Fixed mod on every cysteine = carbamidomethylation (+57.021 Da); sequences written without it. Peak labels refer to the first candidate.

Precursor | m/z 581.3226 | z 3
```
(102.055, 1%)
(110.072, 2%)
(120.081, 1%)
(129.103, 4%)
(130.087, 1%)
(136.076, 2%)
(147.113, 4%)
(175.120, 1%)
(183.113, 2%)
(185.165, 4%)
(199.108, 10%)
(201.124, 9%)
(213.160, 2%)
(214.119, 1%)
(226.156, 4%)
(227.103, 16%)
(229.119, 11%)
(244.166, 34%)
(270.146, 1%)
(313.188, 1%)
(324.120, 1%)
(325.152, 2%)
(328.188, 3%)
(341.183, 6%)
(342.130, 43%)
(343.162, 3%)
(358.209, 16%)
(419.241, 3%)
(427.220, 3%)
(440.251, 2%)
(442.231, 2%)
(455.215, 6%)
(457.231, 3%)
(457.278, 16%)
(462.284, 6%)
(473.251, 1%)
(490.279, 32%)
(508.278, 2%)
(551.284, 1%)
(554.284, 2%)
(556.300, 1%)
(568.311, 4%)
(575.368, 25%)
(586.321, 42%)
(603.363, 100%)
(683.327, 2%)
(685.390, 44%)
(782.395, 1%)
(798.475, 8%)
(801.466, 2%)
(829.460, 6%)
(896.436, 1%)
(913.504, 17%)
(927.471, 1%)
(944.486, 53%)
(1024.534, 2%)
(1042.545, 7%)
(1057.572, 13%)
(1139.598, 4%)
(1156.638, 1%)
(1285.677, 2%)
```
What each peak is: 102.055 -> imm E, 120.081 -> b2-17^2+, 129.103 -> y1-18, 130.087 -> y1-17, 136.076 -> imm Y, 147.113 -> y1, 185.165 -> int LV-28, 199.108 -> int PE-28, 201.124 -> int DL-28, 213.160 -> int LV, 214.119 -> int VN, 226.156 -> y2-18, 227.103 -> int PE, 229.119 -> int DL, 244.166 -> y2, 324.120 -> int PED-18, 325.152 -> int EVN-18, 328.188 -> int DLV, 341.183 -> y3-17, 342.130 -> int PED, 343.162 -> int EVN, 358.209 -> y3, 419.241 -> b3, 440.251 -> y4-17, 442.231 -> int VEVN, 455.215 -> int LPED, 457.231 -> int EDLV, 457.278 -> y4, 462.284 -> a4, 473.251 -> b4-17, 490.279 -> b4, 554.284 -> int PEDLV, 568.311 -> y5-18, 575.368 -> a5, 586.321 -> y5, 603.363 -> b5, 683.327 -> int PEDLVE, 685.390 -> y6, 798.475 -> y7, 801.466 -> a7, 829.460 -> b7, 913.504 -> y8, 944.486 -> b8, 1024.534 -> y9-18, 1042.545 -> y9, 1057.572 -> b9, 1139.598 -> y10, 1156.638 -> b10, 1285.677 -> b11
Candidates, best first:
- RVYALPEDLVEVNPK (99%)
Formula: C79H128N20O24 | Theoretical neutral mass: 1740.9410 Da | Intensity explained: 97% | Bonds covered: 12 of 14 | Protein match: Plastin-2 (LCP1, P13796) | Position in protein: 596-610 | Species: Homo sapiens

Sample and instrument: This sample is of Homo sapiens origin. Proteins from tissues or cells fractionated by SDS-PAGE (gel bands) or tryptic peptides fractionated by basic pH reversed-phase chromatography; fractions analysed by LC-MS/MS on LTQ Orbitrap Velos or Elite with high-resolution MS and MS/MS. Recorded for this sample: clinical group: histologically normal; time: adult; material: B cells; extract: basic reversed-phase peptide fractionation; method: basic reversed-phase fractionation, LTQ Orbitrap Velos; fraction: 27. Precursor fragmentation: HCD.